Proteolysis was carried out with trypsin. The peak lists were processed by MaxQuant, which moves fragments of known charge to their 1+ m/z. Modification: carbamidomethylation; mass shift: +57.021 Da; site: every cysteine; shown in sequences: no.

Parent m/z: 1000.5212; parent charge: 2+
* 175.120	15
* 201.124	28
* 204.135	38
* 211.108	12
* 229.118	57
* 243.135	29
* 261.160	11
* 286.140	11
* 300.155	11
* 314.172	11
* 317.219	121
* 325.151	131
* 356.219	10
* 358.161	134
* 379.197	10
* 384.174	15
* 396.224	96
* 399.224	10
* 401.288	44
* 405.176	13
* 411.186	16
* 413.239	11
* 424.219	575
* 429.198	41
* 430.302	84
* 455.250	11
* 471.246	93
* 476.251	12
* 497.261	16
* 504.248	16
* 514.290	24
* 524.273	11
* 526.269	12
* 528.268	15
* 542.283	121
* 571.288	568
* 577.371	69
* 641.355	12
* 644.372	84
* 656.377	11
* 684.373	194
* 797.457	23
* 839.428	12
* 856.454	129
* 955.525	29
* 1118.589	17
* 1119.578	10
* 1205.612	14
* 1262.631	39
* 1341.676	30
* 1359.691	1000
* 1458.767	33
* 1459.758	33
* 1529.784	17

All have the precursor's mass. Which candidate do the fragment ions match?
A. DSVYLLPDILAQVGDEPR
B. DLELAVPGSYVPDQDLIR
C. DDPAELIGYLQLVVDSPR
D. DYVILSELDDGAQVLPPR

B, DLELAVPGSYVPDQDLIR. b and y ions matched to peaks: 1 for A, 16 for B, 1 for C and 1 for D.

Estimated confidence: 99%
Matched peaks: {"175.120": "y1", "401.288": "y3", "644.372": "y5", "856.454": "y7", "955.525": "y8", "1118.589": "y9", "1205.612": "y10", "1262.631": "y11", "1359.691": "y12", "1458.767": "y13", "1529.784": "y14", "229.118": "b2", "358.161": "b3", "471.246": "b4", "542.283": "b5", "641.355": "b6", "839.428": "y7-NH3", "1341.676": "y12-H2O", "211.108": "b2-H2O", "524.273": "b5-H2O", "201.124": "a2", "514.290": "a5", "243.135": "LE internal", "314.172": "ELA internal", "356.219": "LEL internal", "405.176": "PGSY internal", "413.239": "ELAV internal", "504.248": "PGSYV internal"}